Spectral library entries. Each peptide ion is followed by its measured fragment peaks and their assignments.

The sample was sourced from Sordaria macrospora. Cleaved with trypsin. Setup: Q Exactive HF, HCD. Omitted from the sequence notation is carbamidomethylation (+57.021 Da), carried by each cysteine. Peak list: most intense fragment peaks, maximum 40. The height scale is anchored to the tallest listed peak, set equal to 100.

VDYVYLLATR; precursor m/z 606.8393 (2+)
  (84.081, 3)
  (86.097, 24) = L/I immonium
  (89.060, 5)
  (91.055, 4)
  (99.044, 3)
  (120.081, 5)
  (133.086, 3)
  (136.076, 100) = Y immonium
  (159.091, 3)
  (169.097, 4)
  (169.134, 13)
  (173.129, 3)
  (175.119, 15) = y1+
  (183.150, 13)
  (187.108, 11) = a2+
  (197.129, 5)
  (199.181, 3)
  (211.145, 25)
  (215.103, 23) = b2+
  (235.145, 19) = int YV-CO
  (251.101, 3) = int DY-CO
  (259.141, 4) = y2-NH3+
  (263.139, 10) = int YV
  (277.154, 4) = int YL
  (279.098, 3) = int DY
  (305.098, 5)
  (347.203, 12) = y3+
  (378.168, 24) = b3+
  (431.235, 4)
  (460.291, 19) = y4+
  (556.254, 3)
  (573.375, 23) = y5+
  (669.332, 5)
  (736.438, 66) = y6+
  (835.506, 18) = y7+
  (901.486, 3)
  (902.483, 19)
  (998.566, 18) = y8+
  (999.555, 3)
  (1113.587, 4) = y9+
How sure: high

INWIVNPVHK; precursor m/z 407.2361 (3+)
  (86.097, 100) = L/I immonium
  (87.056, 9) = N immonium
  (110.072, 25) = H immonium
  (120.081, 9)
  (129.102, 5) = y1-H2O+
  (130.065, 18)
  (130.086, 3) = y1-NH3+
  (132.081, 9)
  (136.075, 9)
  (143.118, 55)
  (147.113, 5) = y1+
  (156.076, 4)
  (159.092, 35) = W immonium
  (166.087, 35)
  (170.059, 5)
  (171.113, 42)
  (183.113, 5)
  (185.165, 4)
  (187.086, 3)
  (191.118, 5)
  (197.129, 9) = int PV
  (198.127, 5)
  (200.140, 4) = a2+
  (222.957, 4)
  (228.135, 17) = b2+
  (237.123, 40)
  (242.149, 12)
  (255.149, 5)
  (266.161, 12) = y2-H2O+
  (272.176, 23)
  (273.136, 21) = int NW-CO
  (284.172, 31) = y2+
  (301.130, 12) = int NW
  (311.171, 4) = int VNP
  (334.187, 5) = int PVH
  (414.214, 18) = b3+
  (480.293, 27) = y4+
  (594.333, 5) = y5+
  (693.399, 12) = y6+
  (806.491, 11) = y7+
How sure: high